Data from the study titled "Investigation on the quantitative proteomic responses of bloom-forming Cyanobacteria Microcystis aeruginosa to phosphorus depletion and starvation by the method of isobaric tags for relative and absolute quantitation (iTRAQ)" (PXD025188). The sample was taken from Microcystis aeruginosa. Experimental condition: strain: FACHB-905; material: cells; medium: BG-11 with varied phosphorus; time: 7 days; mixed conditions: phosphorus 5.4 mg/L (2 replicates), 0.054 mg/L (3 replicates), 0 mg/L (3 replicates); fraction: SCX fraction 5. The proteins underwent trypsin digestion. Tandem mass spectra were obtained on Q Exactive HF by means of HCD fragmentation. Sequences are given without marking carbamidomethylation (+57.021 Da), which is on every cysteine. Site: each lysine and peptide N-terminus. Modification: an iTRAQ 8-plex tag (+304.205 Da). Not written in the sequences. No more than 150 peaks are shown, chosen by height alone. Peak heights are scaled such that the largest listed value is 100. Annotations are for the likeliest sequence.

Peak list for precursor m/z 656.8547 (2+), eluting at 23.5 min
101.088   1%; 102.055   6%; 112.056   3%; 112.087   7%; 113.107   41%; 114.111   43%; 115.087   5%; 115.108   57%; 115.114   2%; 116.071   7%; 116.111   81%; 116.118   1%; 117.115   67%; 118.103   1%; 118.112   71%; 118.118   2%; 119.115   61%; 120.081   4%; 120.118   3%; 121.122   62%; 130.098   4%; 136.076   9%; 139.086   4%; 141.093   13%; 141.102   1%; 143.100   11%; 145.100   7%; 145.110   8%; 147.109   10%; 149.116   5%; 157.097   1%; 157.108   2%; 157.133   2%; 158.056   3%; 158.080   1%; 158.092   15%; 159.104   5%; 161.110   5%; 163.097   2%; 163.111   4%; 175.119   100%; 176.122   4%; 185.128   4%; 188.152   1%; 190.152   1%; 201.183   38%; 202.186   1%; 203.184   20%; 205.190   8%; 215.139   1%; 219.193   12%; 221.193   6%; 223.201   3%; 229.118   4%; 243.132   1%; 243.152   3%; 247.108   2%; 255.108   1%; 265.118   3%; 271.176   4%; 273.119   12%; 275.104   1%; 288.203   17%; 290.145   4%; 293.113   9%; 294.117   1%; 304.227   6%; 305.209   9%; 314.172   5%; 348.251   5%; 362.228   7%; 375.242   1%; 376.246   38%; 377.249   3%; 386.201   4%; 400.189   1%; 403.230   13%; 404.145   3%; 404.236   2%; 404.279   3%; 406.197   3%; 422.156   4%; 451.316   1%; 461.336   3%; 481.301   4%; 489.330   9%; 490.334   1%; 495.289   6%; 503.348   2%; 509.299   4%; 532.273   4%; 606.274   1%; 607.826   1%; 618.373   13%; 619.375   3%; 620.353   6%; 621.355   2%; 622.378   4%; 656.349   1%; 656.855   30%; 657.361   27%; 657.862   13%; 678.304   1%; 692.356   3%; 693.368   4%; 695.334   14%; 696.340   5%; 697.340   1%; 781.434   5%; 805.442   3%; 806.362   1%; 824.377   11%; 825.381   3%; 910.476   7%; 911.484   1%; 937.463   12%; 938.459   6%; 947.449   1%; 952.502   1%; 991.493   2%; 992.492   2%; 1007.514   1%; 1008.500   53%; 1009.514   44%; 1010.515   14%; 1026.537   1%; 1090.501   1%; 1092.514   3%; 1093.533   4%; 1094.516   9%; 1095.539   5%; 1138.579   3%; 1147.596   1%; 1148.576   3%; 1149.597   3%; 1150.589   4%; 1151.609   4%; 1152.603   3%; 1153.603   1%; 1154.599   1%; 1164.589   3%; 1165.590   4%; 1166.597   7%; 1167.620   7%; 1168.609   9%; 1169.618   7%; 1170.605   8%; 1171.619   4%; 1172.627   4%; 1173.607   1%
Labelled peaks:
y1: 175.119
y2: 290.145
y3: 403.230
y4: 532.273
y5: 695.334
y6: 824.377
y7: 937.463
b1: 376.246
b2: 489.330
b3: 618.373
b4: 781.434
b5: 910.476
b7: 1138.579
y1-18: 157.108
y1-17: 158.092
y2-17: 273.119
y3-17: 386.201
y5-17: 678.304
y6-18: 806.362
a1: 348.251
a2: 461.336
parent^2: 656.855
internal EYE-18: 404.145
internal IEY: 406.197
internal EYE: 422.156
E immonium: 102.055
R-17 immonium: 112.087
Y immonium: 136.076
reporter: 113.107
reporter: 114.111
reporter: 115.108
reporter: 115.114
reporter: 116.111
reporter: 116.118
reporter: 117.115
reporter: 118.103
reporter: 118.112
reporter: 118.118
reporter: 119.115
reporter: 120.118
reporter: 121.122
y1 M+1: 176.122
b1 M+1: 377.249
y3 M+1: 404.236
b2 M+1: 490.334
b3 M+1: 619.375
parent^2 M+1: 657.361
parent^2 M+2: 657.862
y5 M+1: 696.340
y5 M+2: 697.340
y6 M+1: 825.381
b5 M+1: 911.484
y7 M+1: 938.459
Candidate sequences:
  AIEYEIDR | almost certain
Modifications: only the fixed ones | Formula: C51[13C]7H93N14[15N]O19 | Intensity explained: 63% | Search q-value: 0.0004 | Residues the ladder does not order: none